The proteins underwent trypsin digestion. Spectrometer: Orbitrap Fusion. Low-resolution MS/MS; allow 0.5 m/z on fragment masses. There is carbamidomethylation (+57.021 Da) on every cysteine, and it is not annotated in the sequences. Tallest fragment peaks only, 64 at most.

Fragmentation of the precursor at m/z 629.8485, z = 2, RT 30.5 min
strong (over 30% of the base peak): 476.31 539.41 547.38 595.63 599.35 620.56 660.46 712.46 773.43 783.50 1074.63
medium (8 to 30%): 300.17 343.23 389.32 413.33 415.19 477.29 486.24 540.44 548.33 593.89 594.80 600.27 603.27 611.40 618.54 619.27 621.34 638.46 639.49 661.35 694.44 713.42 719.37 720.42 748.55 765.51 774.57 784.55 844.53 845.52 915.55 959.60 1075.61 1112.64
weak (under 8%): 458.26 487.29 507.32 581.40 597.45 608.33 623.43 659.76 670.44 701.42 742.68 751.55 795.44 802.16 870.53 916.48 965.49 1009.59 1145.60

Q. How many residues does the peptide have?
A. Peptide length = 12 residues.

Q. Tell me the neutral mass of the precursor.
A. The calculation (m/z − 1.00728) × 2 returns 1257.682 Da.

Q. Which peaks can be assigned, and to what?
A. b3 at 300.17 | y3 at 389.32 | b4 at 415.19 | y4 at 476.31 | y4 isotope at 477.29 | b5 at 486.24 | b5 isotope at 487.29 | y5 at 547.38 | y5 isotope at 548.33 | b6-H2O at 581.40 | b6 at 599.35 | b6 isotope at 600.27 | p-H2O++ at 620.56 | y6 at 660.46 | y6 isotope at 661.35 | b7-H2O at 694.44 | b7 at 712.46 | b7 isotope at 713.42 | b8-H2O at 765.51 | y7 at 773.43 | y7 isotope at 774.57 | b8 at 783.50 | b8 isotope at 784.55 | y8 at 844.53 | b9 at 870.53 | y9 at 959.60 | b10-H2O at 965.49 | y10 at 1074.63 | y10 isotope at 1075.61 | b11 at 1112.64 | y11 at 1145.60

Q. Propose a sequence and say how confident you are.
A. LADDALIASIEK - secure, 99%

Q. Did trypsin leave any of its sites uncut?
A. Zero.

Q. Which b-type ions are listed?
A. b3, b4, b5, b6, b7, b8, b9 and b11.

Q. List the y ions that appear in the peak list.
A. y3, y4, y5, y6, y7, y8, y9, y10 and y11.